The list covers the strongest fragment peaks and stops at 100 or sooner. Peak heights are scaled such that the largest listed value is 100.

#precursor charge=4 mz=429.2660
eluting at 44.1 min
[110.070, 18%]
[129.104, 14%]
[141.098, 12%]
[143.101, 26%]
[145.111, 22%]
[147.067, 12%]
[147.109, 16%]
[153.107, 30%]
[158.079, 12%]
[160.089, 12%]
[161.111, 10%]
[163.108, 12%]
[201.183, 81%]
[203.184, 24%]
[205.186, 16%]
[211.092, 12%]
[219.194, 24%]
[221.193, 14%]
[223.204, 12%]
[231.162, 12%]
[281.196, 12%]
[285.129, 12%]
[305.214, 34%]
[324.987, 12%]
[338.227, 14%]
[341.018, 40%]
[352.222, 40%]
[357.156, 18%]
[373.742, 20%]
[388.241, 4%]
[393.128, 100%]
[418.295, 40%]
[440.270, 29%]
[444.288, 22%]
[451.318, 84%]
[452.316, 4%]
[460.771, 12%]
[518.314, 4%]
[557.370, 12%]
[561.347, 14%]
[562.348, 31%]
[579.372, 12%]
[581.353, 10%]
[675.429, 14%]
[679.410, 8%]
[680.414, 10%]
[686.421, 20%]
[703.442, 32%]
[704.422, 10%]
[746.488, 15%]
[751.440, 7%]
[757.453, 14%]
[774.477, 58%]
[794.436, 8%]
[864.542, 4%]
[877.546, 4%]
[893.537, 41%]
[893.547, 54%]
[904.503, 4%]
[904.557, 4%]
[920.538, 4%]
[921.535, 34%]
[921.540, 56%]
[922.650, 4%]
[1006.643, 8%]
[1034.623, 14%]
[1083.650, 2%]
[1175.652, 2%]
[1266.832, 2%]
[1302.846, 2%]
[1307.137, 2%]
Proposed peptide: [iTRAQ8plex]-RLEAFLTQK[iTRAQ8plex], 0.99
Elemental formula: C64[13C]14H132N20[15N]2O20
Mass error: -2.9 ppm
Share of listed intensity explained: 35%
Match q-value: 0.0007
Order not shown by the fragments: L2-E3
What each peak is: 231.16 [b1²⁺] | 305.21 [intact tag] | 352.22 [b3²⁺] | 451.32 [y1] | 557.37 [b2-NH3] | 562.35 [y2-NH3] | 579.37 [y2] | 680.41 [y3] | 686.42 [b3-NH3] | 703.44 [b3] | 757.45 [b4-NH3] | 774.48 [b4] | 893.55 [a5] | 904.50 [b5-NH3] | 921.54 [b5] | 1034.62 [b6]

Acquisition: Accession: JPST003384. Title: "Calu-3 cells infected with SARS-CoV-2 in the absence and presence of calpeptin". Sample from Homo sapiens. The sample: strain: Calu-3; material: cells. Proteins were proteolysed with trypsin. The mass spectrometer used for acquisition was TripleTOF 5600.